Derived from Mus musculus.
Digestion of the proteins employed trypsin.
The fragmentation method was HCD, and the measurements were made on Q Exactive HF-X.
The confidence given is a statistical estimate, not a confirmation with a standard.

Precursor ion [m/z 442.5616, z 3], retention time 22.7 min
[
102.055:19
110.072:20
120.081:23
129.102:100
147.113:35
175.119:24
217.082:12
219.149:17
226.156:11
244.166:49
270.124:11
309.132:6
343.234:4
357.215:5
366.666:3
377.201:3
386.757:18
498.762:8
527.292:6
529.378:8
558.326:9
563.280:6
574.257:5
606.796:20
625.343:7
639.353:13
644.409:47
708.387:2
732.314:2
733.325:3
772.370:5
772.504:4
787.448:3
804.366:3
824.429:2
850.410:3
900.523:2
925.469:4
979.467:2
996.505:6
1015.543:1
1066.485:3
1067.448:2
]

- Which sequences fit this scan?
  LSEATQRYTEK [99%]

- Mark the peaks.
  y(1)-H2O at 129.102; y(1) at 147.113; y(10)++ at 606.796; Imm-E at 102.055; y(8)++ at 498.762; y(9)++ at 563.280; y(8) at 996.505; y(7) at 925.469; y(3) at 377.201; y(6) at 824.429; y(8)-NH3 at 979.467

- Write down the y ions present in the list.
  y1, y3, y6, y7, y8, y9 and y10.

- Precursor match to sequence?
  With a calculated m/z of 442.5614, the error comes to +0.5 ppm.